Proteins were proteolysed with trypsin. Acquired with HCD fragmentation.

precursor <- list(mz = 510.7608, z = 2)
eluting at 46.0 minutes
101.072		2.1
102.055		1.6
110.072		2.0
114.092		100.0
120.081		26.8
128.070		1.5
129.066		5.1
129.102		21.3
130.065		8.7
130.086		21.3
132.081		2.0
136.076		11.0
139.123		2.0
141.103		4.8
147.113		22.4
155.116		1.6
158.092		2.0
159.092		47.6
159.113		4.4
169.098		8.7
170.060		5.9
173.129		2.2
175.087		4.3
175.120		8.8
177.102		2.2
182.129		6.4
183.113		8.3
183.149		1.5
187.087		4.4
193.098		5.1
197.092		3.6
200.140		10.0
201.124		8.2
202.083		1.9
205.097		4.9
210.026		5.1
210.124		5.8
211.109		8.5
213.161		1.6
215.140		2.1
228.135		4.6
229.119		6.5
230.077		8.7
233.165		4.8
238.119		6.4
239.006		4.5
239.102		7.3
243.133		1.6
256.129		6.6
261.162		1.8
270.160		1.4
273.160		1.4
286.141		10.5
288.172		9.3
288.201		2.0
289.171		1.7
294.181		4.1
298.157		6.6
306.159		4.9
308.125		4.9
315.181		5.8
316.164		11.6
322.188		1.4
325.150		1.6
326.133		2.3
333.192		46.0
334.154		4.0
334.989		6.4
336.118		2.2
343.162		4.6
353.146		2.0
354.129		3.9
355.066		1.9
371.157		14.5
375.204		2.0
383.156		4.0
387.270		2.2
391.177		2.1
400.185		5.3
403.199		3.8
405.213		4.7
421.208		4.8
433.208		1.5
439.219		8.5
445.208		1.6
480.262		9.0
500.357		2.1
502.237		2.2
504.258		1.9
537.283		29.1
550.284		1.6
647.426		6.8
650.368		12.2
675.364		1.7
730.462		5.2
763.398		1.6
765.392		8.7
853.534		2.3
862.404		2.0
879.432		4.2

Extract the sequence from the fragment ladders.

The precursor has m/z 510.7608 and charge 2+, which gives a neutral mass of 1019.507 Da.

y series (read from the C-terminus; start 19.018, water plus a proton):
y1 147.113: +128.095 = K
y2 333.192: +186.079 = W
y3 480.262: +147.070 = F
y4 537.283: +57.021 = G
y5 650.368: +113.085 = L/I
y6 765.392: +115.024 = D
y7 879.432: +114.040 = N
Difference between MH+ and the last y ion: 141.08 = V with the terminal +42.01

b series, N-terminal residue first, counted from a proton (1.007):
b ion 256.129: +255.122 = a gap of unknown composition
b ion 371.157: +115.028 = D

The peptide in the match is (+42.01)-VNDIGFWK, at 1019.508 Da by calculation. The masses do not tell L from I, so that choice is not read from the ladders.

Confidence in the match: 99%
What each peak is: 114.09 a1, 120.08 imm F, 129.10 y1-H2O, 130.09 y1-NH3, 147.11 y1, 159.09 imm W, 177.10 int(GF-CO), 201.12 int(DI-CO), 202.08 int(ND-CO), 205.10 int(GF), 228.14 a2, 229.12 int(DI), 230.08 int(ND), 238.12 b2-H2O, 239.10 b2-NH3, 256.13 b2, 286.14 int(DIG), 306.16 int(FW-CO), 315.18 y2-H2O, 316.16 y2-NH3, 333.19 y2, 334.15 int(FW), 343.16 a3, 353.15 b3-H2O, 354.13 b3-NH3, 371.16 b3, 391.18 int(GFW), 400.19 int(NDIG), 433.21 int(DIGF), 480.26 y3, 504.26 int(IGFW), 537.28 y4, 650.37 y5, 765.39 y6, 862.40 y7-NH3, 879.43 y7